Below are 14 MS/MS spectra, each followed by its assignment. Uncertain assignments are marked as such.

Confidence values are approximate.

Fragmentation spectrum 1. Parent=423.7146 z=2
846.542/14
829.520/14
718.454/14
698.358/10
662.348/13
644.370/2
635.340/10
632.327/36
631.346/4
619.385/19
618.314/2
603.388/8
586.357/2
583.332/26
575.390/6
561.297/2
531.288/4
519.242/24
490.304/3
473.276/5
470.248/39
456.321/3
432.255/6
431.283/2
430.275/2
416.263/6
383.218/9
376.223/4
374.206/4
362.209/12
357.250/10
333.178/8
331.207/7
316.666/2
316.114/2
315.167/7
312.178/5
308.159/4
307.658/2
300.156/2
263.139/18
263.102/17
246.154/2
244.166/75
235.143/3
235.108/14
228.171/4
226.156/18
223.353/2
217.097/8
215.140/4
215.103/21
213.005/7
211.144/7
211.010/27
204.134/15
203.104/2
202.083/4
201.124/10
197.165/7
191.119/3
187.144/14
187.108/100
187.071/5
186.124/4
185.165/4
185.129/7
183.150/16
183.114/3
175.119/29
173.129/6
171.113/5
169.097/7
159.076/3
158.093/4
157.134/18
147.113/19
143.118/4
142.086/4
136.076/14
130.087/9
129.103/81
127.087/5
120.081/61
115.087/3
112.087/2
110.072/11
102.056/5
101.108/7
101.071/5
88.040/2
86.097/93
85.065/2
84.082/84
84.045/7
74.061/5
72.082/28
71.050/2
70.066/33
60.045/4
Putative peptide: FDISAHR isolated at M+1
Confidence: 0.90
Backbone bonds with an ion: 6 of 6 | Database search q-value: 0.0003 | Protein match: Serine/threonine-protein phosphatase 2A 56 kDa regulatory subunit (SMACR_02633, A0A8S9A3A6) | Order taken from the database: none
Fragment ions: 60.045 -> imm. S; 86.097 -> imm. L/I; 88.040 -> imm. D; 110.072 -> imm. H; 112.087 -> imm. R-NH3; 120.081 -> imm. F; 158.093 -> y(1)-NH3; 175.119 -> y(1); 235.108 -> a(2); 263.102 -> b(2); 312.178 -> y(2); 383.218 -> y(3); 470.248 -> y(4); 583.332 -> y(5); 698.358 -> y(6)

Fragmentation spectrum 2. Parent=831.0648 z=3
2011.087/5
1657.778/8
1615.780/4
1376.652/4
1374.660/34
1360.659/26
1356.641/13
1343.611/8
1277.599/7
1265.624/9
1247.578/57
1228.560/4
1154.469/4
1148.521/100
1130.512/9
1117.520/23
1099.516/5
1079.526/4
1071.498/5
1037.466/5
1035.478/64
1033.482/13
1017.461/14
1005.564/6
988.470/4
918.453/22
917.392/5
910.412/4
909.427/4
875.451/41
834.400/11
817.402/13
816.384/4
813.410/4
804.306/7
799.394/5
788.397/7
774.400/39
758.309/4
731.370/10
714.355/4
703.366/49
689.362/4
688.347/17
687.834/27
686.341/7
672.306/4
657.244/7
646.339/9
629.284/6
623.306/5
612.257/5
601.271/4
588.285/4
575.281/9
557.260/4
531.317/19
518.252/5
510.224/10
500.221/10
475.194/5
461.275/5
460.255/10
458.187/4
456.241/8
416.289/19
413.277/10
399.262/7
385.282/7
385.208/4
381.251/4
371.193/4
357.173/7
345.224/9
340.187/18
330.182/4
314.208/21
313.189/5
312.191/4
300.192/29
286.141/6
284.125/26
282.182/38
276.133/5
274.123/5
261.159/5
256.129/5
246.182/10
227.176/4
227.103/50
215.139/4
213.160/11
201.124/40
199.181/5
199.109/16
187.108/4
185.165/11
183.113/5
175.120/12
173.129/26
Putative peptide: TVIFS[Formyl]GGGSPGEPEIC[Carbamidomethyl]TAGDDGLVK
Confidence: 0.45
Could also be: TVIFSGGGS[Formyl]PGEPEIC[Carbamidomethyl]TAGDDGLVK (confidence 0.45)
Protein match: PRO11 (pro11, A0A8S8ZGG8)
Fragment ions, assuming the first: 173.129 -> a(2); 183.113 -> b(2)-H2O; 185.165 -> int VI-CO; 199.109 -> int EP-CO; 201.124 -> b(2); 213.160 -> int VI; 227.103 -> int EP; 246.182 -> y(2); 261.159 -> int IF; 274.123 -> int IC[Carbamidomethyl]; 284.125 -> int PGE; 286.141 -> int DGL; 314.208 -> b(3); 340.187 -> int PEI; 385.208 -> int DGLV; 399.262 -> y(4)-NH3; 416.289 -> y(4); 461.275 -> b(4); 500.221 -> int PEIC[Carbamidomethyl]; 510.224 -> int PGEPE; 531.317 -> y(5); 623.306 -> int PGEPEI; 646.339 -> y(6); 672.306 -> int PEIC[Carbamidomethyl]TA; 686.341 -> y(7)-NH3; 687.834 -> y(13) 2+; 703.366 -> y(7); 774.400 -> y(8); 816.384 -> b(9)-H2O; 834.400 -> b(9); 875.451 -> y(9); 988.470 -> b(11); 1017.461 -> y(10)-H2O; 1035.478 -> y(10); 1099.516 -> b(12)-H2O; 1117.520 -> b(12); 1277.599 -> y(12); 1343.611 -> b(14); 1356.641 -> y(13)-H2O; 1374.660 -> y(13); 1657.778 -> y(16)

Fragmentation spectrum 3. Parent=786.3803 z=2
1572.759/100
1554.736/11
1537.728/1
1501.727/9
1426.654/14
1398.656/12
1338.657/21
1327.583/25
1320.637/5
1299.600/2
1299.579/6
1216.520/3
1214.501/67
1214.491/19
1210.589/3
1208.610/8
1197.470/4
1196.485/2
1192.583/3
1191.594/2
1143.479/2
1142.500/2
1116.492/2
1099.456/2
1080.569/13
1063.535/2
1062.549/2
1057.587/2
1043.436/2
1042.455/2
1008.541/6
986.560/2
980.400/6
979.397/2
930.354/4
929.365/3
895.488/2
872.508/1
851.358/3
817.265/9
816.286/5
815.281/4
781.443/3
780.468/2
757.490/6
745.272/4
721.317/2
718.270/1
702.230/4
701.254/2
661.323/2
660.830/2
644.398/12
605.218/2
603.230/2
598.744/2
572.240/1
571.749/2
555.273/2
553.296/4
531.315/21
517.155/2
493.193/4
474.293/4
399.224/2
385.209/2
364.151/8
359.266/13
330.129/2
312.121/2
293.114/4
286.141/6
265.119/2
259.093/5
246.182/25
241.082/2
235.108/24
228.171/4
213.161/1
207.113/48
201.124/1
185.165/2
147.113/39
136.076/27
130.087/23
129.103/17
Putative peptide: AYEEANDLLGDIVK + a sodium ion in place of a proton (+21.982 Da) (site open)
Confidence: 0.90
Protein match: Pyruvate carboxylase (SMACR_05967, A0A8S8ZUM7)
Fragment ions: 129.103 -> y(1)-H2O; 130.087 -> y(1)-NH3; 136.076 -> imm. Y; 147.113 -> y(1); 207.113 -> a(2); 228.171 -> y(2)-H2O; 235.108 -> b(2); 246.182 -> y(2); 286.141 -> int LGD; 359.266 -> y(3); 364.151 -> b(3); 385.209 -> int GDIV; 399.224 -> int DLLG; 474.293 -> y(4); 531.315 -> y(5); 644.398 -> y(6); 757.490 -> y(7); 815.281 -> b(7); 872.508 -> y(8); 986.560 -> y(9); 1057.587 -> y(10); 1191.594 -> y(11)-NH3; 1196.485 -> b(11)-NH3; 1208.610 -> y(11); 1320.637 -> y(12)-NH3

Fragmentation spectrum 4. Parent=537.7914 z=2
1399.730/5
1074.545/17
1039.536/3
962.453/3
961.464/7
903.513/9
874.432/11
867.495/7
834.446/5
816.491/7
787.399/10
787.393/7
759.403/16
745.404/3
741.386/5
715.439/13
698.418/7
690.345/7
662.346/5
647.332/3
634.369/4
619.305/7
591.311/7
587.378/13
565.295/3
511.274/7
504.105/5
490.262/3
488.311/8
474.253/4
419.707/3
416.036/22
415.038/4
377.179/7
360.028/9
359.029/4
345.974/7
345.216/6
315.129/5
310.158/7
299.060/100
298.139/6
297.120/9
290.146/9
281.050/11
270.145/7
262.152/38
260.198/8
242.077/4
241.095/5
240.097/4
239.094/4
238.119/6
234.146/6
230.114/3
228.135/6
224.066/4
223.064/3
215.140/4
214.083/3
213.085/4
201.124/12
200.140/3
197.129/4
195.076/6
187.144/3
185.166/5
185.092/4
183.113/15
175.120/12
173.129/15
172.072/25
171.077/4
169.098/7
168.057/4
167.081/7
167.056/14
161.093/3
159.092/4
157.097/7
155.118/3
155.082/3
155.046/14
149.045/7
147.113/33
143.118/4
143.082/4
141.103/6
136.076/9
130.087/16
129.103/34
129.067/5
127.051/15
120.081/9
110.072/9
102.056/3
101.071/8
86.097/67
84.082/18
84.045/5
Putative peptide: GNSTQVS[Formyl]LIK
Confidence: 0.90
Precursor mass error: -3.2 ppm | Backbone bonds with an ion: 7 of 9 | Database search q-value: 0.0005 | Protein match: 14-3-3 domain-containing protein (SMACR_00625, A0A8S8ZRF9) | Order taken from the database: G1-N2, S7-L8
Fragment ions: 84.045 -> imm. Q-NH3; 84.082 -> imm. K-NH3; 86.097 -> imm. L/I; 101.071 -> imm. Q; 129.103 -> y(1)-H2O; 130.087 -> y(1)-NH3; 147.113 -> y(1); 155.046 -> b(2)-NH3; 172.072 -> b(2); 241.095 -> b(3)-H2O; 242.077 -> b(3)-NH3; 260.198 -> y(2); 488.311 -> y(4); 587.378 -> y(5); 698.418 -> y(6)-NH3; 715.439 -> y(6); 816.491 -> y(7); 903.513 -> y(8)

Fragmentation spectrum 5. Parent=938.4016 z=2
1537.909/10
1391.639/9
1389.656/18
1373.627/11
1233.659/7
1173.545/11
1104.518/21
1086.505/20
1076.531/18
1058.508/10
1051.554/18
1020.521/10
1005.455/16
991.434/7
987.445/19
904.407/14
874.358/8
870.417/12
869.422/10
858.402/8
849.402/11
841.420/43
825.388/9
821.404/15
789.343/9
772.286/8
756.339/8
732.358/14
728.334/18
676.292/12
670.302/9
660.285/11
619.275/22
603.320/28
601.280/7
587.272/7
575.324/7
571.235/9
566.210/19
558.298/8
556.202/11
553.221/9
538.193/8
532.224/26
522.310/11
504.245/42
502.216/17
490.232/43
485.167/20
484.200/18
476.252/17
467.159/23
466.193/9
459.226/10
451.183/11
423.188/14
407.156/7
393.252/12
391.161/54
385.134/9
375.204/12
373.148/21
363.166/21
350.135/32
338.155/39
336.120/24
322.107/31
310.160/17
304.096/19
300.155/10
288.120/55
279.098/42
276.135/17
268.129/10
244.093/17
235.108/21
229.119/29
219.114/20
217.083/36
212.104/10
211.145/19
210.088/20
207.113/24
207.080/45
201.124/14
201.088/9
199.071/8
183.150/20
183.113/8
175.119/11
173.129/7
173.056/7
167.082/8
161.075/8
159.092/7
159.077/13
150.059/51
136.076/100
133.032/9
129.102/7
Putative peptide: IDAGFVEGDTVSEAYDGM
Confidence: 0.99
Precursor mass error: +0.3 ppm | Backbone bonds with an ion: 13 of 17 | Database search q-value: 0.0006 | Protein match: Uncharacterized protein (SMACR_01282, A0A8S8ZXI4) | Order taken from the database: I1-D2, G4-F5, G8-D9, S12-E13
Fragment ions: 136.076 -> imm. Y; 150.059 -> y(1); 201.124 -> a(2); 207.080 -> y(2); 229.119 -> b(2); 244.093 -> int DAG; 276.135 -> int AGF; 288.120 -> int SEA; 300.155 -> b(3); 304.096 -> y(3)-H2O; 322.107 -> y(3); 336.120 -> int YDG; 350.135 -> int AYD; 375.204 -> int AGFV; 391.161 -> int DAGF; 407.156 -> int AYDG; 451.183 -> int SEAY; 467.159 -> y(4)-H2O; 476.252 -> a(5); 485.167 -> y(4); 504.245 -> b(5); 538.193 -> y(5)-H2O; 556.202 -> y(5); 575.324 -> a(6); 603.320 -> b(6); 732.358 -> b(7); 772.286 -> y(7); 904.407 -> b(9); 987.445 -> b(10)-H2O; 1005.455 -> b(10); 1076.531 -> a(11); 1086.505 -> b(11)-H2O; 1104.518 -> b(11); 1173.545 -> b(12)-H2O; 1373.627 -> b(14)-H2O; 1391.639 -> b(14)

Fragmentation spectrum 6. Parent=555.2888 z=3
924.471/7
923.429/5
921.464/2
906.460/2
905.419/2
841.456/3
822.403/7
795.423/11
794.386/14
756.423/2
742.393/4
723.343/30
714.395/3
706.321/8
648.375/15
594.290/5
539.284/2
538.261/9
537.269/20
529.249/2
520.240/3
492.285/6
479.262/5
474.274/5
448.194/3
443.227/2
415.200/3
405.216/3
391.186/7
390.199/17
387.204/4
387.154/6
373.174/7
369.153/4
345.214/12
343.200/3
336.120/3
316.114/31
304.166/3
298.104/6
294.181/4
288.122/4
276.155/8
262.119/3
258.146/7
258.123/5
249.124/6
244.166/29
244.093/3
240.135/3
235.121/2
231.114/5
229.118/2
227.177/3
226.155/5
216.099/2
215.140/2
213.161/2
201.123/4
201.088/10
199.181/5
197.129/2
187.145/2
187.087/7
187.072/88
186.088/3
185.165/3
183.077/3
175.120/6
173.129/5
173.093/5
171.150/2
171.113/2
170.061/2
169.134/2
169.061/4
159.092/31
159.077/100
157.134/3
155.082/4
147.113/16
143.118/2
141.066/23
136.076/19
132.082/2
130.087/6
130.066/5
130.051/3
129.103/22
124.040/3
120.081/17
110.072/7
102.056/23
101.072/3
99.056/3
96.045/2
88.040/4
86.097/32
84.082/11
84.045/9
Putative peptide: unknown

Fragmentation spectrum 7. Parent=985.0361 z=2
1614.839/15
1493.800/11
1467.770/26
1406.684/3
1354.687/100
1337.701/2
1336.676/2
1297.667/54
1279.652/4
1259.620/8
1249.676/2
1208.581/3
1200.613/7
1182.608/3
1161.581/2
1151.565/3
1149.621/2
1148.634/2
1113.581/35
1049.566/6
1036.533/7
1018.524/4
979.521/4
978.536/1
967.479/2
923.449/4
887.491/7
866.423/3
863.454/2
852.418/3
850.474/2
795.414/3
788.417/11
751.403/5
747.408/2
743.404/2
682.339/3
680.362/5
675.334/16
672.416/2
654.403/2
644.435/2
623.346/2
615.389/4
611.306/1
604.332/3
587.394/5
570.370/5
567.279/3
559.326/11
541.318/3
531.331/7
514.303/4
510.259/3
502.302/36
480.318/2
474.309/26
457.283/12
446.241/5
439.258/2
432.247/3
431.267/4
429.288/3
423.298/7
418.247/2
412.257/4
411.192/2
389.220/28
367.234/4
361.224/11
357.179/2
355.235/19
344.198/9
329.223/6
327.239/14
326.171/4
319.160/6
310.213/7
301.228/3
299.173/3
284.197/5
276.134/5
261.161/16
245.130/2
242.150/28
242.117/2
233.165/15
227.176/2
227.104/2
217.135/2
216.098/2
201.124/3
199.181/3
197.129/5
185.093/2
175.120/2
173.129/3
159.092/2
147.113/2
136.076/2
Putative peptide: AGLIFIGPSPEVID[Carbamidomethyl]ALGDK
Confidence: 0.70
Fragment ions: 147.113 -> y(1); 185.093 -> int PS; 199.181 -> int LI-CO; 227.104 -> int PE; 227.176 -> int LI; 233.165 -> int IF-CO; 242.150 -> b(3); 261.161 -> int IF; 284.197 -> int GLI; 319.160 -> y(3); 326.171 -> int PEV; 327.239 -> a(4); 355.235 -> b(4); 357.179 -> int ID[Carbamidomethyl]A; 431.267 -> int GLIF; 432.247 -> y(4); 439.258 -> int PEVI; 474.309 -> a(5); 502.302 -> b(5); 510.259 -> int PSPEV; 587.394 -> a(6); 611.306 -> int PEVID[Carbamidomethyl]; 615.389 -> b(6); 654.403 -> b(7)-H2O; 672.416 -> b(7); 675.334 -> y(6); 682.339 -> int PEVID[Carbamidomethyl]A; 788.417 -> y(7); 887.491 -> y(8); 1113.581 -> y(10); 1182.608 -> y(11)-H2O; 1200.613 -> y(11); 1279.652 -> y(12)-H2O; 1297.667 -> y(12); 1336.676 -> y(13)-H2O; 1354.687 -> y(13); 1467.770 -> y(14); 1614.839 -> y(15)

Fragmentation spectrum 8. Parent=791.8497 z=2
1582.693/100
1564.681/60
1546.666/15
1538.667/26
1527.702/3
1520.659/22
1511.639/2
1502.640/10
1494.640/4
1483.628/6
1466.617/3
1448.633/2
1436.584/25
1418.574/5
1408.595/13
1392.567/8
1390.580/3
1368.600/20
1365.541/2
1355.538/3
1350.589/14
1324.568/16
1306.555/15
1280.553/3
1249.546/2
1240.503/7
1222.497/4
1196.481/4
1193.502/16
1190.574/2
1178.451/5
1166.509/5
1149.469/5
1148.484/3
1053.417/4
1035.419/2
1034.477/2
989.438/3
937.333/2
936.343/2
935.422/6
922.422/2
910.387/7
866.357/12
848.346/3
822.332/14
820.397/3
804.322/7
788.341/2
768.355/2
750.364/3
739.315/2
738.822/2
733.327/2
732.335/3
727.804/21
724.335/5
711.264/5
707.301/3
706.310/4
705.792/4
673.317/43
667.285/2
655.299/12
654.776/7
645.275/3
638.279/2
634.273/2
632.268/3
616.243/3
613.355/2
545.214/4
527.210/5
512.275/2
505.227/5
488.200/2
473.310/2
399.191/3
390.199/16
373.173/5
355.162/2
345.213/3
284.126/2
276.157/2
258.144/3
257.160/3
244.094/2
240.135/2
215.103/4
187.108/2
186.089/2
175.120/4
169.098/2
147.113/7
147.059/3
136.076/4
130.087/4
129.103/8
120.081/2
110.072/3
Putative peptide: no reliable match

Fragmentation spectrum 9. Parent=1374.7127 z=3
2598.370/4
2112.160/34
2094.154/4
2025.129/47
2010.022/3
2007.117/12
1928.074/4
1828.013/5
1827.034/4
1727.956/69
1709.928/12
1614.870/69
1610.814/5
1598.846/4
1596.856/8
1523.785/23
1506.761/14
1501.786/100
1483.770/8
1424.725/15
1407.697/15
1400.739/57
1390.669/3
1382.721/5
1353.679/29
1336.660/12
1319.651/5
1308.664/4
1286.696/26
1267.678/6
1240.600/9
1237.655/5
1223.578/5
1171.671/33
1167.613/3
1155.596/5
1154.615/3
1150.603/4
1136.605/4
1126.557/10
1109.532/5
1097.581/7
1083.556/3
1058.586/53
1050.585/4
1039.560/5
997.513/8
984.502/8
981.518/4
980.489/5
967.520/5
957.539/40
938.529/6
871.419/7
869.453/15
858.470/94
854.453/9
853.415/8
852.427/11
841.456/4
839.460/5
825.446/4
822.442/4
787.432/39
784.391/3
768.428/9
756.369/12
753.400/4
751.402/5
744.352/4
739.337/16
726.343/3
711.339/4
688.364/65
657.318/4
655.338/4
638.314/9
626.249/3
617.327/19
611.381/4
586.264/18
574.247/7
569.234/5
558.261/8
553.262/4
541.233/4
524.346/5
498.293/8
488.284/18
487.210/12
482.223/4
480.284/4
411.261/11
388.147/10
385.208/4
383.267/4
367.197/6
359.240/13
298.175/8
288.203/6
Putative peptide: AWDNVGLLQENIAVSGQDVSPTVLLTNDLTVAVAEEAIR isolated at M+1
Confidence: 0.90
Could also be: AWDNVGLLQENIAVSGQ[Deamidated]DVSPTVLLTNDLTVAVAEEAIR (confidence 0.05)
Backbone bonds with an ion: 29 of 38 | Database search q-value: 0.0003 | Protein match: Uncharacterized protein (SMACR_06411, A0A8S8ZEP7) | Order taken from the database: A1-V5, G6-L7, G16-V19, I38-R39
Fragment ions, assuming the first: 288.203 -> y(2); 298.175 -> int PTV; 359.240 -> y(3); 383.267 -> int VGLL; 385.208 -> int VSPT; 388.147 -> int SGQD; 411.261 -> int PTVL; 488.284 -> y(4); 524.346 -> int PTVLL; 569.234 -> b(5)-NH3; 586.264 -> b(5); 617.327 -> y(5); 688.364 -> y(6); 739.337 -> b(7)-NH3; 751.402 -> y(14) 2+; 756.369 -> b(7); 787.432 -> y(7); 841.456 -> a(8); 852.427 -> b(8)-NH3; 858.470 -> y(8); 869.453 -> b(8); 957.539 -> y(9); 980.489 -> b(9)-NH3; 997.513 -> b(9); 1058.586 -> y(10); 1109.532 -> b(10)-NH3; 1126.557 -> b(10); 1154.615 -> y(22)-H2O 2+; 1171.671 -> y(11); 1223.578 -> b(11)-NH3; 1240.600 -> b(11); 1286.696 -> y(12); 1336.660 -> b(12)-NH3; 1353.679 -> b(12); 1382.721 -> y(13)-H2O; 1400.739 -> y(13); 1407.697 -> b(13)-NH3; 1424.725 -> b(13); 1483.770 -> y(14)-H2O; 1501.786 -> y(14); 1506.761 -> b(14)-NH3; 1523.785 -> b(14); 1596.856 -> y(15)-H2O; 1610.814 -> b(15); 1614.870 -> y(15); 1727.956 -> y(16); 1827.034 -> y(17); 1928.074 -> y(18); 2007.117 -> y(19)-H2O; 2025.129 -> y(19); 2094.154 -> y(20)-H2O; 2112.160 -> y(20); 2598.370 -> y(25)

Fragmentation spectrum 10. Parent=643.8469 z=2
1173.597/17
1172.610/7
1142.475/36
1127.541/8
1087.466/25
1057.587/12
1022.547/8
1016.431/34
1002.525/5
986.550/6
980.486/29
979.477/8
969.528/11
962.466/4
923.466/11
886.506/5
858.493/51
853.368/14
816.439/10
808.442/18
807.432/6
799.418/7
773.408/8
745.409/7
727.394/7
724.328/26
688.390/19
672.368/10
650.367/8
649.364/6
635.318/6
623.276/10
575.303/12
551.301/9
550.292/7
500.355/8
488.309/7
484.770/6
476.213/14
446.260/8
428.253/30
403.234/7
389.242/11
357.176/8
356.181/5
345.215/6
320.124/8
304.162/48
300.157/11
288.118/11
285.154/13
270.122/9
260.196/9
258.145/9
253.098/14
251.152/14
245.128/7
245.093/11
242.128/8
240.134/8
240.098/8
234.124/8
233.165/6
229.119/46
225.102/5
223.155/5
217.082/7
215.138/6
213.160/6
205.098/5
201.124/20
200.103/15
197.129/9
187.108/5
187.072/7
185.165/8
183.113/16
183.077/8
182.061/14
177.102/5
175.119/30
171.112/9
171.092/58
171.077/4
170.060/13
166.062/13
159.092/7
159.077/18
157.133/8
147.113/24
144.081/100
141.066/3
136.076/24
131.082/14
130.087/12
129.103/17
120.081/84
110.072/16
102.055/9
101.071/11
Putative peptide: IGNWQLEGELK
Confidence: 0.90
Precursor mass error: +9.8 ppm | Backbone bonds with an ion: 10 of 10 | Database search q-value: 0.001 | Protein match: BCAS2 protein (SMACR_03234, A0A8S8ZWN6) | Order taken from the database: none
Fragment ions: 101.071 -> imm. Q; 102.055 -> imm. E; 129.103 -> y(1)-H2O; 130.087 -> y(1)-NH3; 147.113 -> y(1); 159.092 -> imm. W; 171.112 -> b(2); 260.196 -> y(2); 285.154 -> b(3); 389.242 -> y(3); 428.253 -> y(4)-H2O; 446.260 -> y(4); 575.303 -> y(5); 635.318 -> parent-NH3 2+; 688.390 -> y(6); 799.418 -> y(7)-NH3; 816.439 -> y(7); 1002.525 -> y(8); 1173.597 -> y(10)

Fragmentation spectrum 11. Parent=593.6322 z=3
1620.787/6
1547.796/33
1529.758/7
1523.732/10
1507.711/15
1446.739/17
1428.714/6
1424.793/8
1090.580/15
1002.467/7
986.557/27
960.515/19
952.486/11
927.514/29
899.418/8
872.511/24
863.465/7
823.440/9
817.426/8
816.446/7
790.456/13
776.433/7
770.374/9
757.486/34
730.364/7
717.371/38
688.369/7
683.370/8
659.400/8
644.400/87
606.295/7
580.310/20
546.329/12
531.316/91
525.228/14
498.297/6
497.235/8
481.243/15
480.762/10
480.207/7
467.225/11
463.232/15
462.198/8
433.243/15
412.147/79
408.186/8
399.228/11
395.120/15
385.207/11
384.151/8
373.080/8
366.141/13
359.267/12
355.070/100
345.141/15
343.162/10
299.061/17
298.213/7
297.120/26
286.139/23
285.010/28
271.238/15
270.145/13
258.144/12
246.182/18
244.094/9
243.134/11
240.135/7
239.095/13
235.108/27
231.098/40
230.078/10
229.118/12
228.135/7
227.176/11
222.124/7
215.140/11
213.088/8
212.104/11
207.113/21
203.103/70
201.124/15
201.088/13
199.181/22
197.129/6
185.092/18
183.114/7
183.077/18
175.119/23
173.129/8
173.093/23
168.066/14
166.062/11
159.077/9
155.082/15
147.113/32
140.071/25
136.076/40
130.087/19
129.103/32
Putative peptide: TETENLYHMLLSAQK isolated at M+1
Confidence: 0.98
Backbone bonds with an ion: 8 of 14 | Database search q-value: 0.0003 | Protein match: Uncharacterized protein (SMACR_06903, A0A8S8ZXC5) | Order taken from the database: T1-E2, E4-L6, M9-L10, S12-Q14
Fragment ions: 129.103 -> y(1)-H2O; 130.087 -> y(1)-NH3; 136.076 -> imm. Y; 147.113 -> y(1); 203.103 -> a(2); 213.088 -> b(2)-H2O; 231.098 -> b(2); 258.144 -> y(2)-NH3; 345.141 -> int TEN; 433.243 -> y(4); 546.329 -> y(5); 790.456 -> y(7); 927.514 -> y(8); 1090.580 -> y(9); 1446.739 -> y(12); 1547.796 -> y(13)

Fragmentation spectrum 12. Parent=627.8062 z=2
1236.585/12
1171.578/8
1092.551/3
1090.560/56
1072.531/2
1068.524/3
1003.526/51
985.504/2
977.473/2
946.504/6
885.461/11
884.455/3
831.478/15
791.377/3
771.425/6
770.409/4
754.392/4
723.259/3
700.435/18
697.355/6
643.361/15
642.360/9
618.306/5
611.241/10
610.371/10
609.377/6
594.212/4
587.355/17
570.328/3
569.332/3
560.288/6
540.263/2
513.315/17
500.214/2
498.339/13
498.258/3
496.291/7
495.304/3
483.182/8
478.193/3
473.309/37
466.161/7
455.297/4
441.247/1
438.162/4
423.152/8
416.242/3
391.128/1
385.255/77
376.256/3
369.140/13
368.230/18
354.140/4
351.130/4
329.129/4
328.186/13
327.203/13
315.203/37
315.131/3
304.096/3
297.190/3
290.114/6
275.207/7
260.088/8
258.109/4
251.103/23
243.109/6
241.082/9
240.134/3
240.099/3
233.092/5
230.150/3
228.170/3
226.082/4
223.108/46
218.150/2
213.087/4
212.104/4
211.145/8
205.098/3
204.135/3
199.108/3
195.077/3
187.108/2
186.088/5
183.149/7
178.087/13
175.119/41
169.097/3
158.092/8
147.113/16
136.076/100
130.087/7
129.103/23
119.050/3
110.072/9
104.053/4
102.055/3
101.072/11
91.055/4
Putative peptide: unassigned

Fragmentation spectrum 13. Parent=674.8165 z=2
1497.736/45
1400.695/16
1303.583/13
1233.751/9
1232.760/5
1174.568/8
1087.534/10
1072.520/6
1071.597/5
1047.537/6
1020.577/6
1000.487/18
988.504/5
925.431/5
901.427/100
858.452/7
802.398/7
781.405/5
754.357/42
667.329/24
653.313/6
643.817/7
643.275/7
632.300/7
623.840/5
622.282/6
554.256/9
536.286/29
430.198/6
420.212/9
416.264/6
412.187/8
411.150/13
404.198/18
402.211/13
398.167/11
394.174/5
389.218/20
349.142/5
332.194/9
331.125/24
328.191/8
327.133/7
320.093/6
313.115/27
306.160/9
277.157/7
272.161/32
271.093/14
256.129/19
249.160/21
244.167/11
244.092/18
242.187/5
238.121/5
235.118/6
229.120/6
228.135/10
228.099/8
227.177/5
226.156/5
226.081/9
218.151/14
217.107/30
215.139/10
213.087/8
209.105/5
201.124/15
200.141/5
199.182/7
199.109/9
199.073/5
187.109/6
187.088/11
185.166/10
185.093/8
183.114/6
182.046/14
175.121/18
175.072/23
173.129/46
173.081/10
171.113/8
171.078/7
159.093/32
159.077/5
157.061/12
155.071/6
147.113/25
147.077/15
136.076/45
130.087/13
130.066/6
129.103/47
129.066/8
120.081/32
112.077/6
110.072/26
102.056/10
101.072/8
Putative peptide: SSSSVFSMFGGGAK
Confidence: 0.99
Precursor mass error: +4.1 ppm | Backbone bonds with an ion: 11 of 13 | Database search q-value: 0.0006 | Protein match: RanBD1 domain-containing protein (SMACR_01879, A0A8S8ZYP0) | Order taken from the database: none
Fragment ions: 120.081 -> imm. F; 129.103 -> y(1)-H2O; 130.087 -> y(1)-NH3; 147.077 -> a(2); 147.113 -> y(1); 157.061 -> b(2)-H2O; 175.072 -> b(2); 200.141 -> y(2)-H2O; 201.124 -> y(2)-NH3; 218.151 -> y(2); 244.092 -> b(3)-H2O; 331.125 -> b(4)-H2O; 332.194 -> y(4); 389.218 -> y(5); 430.198 -> b(5)-H2O; 536.286 -> y(6); 667.329 -> y(7); 754.357 -> y(8); 901.427 -> y(9); 1000.487 -> y(10); 1087.534 -> y(11); 1174.568 -> y(12)

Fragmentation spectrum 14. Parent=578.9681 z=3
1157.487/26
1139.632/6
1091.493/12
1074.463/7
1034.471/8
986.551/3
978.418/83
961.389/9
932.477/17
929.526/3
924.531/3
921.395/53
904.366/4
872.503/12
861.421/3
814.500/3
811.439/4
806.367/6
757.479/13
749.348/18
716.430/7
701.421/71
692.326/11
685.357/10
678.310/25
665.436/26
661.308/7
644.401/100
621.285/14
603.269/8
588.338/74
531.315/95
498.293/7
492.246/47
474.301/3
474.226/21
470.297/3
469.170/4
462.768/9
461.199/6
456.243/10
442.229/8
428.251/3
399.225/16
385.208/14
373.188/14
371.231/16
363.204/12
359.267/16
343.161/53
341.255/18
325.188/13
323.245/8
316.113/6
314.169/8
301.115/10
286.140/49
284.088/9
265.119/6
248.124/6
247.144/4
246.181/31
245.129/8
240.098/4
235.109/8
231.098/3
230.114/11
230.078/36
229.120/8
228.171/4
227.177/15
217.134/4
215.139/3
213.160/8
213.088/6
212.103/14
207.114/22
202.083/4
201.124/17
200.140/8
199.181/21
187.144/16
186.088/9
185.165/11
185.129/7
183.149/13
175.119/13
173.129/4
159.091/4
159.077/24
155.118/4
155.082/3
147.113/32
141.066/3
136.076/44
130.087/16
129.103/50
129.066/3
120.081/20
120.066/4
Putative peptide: KAYEEANDLLGD[Carbamidomethyl]IVK
Confidence: 0.45
Could also be: KAYEEAND[Carbamidomethyl]LLGDIVK (confidence 0.20); KAYEE[Carbamidomethyl]ANDLLGDIVK (confidence 0.10)
Fragment ions, assuming the first: 129.103 -> y(1)-H2O; 130.087 -> y(1)-NH3; 136.076 -> imm. Y; 147.113 -> y(1); 200.140 -> b(2); 228.171 -> y(2)-H2O; 246.181 -> y(2); 301.115 -> int AND; 341.255 -> y(3)-H2O; 343.161 -> int NDL; 359.267 -> y(3); 363.204 -> b(3); 385.208 -> int D[Carbamidomethyl]IV; 399.225 -> int DLLG; 442.229 -> int GD[Carbamidomethyl]IV; 456.243 -> int NDLL; 461.199 -> b(8) 2+; 474.226 -> b(4)-H2O; 492.246 -> b(4); 531.315 -> y(4); 588.338 -> y(5); 603.269 -> b(5)-H2O; 621.285 -> b(5); 692.326 -> b(6); 701.421 -> y(6); 806.367 -> b(7); 814.500 -> y(7); 904.366 -> b(8)-NH3; 921.395 -> b(8); 929.526 -> y(8); 1034.471 -> b(9)

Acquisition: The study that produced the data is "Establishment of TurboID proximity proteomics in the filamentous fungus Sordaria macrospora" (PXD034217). The biological source of the sample is Sordaria macrospora. Proteolysis: trypsin. What were the spectra measured on? Q Exactive HF. Note that fragments of known charge are reported as if singly charged.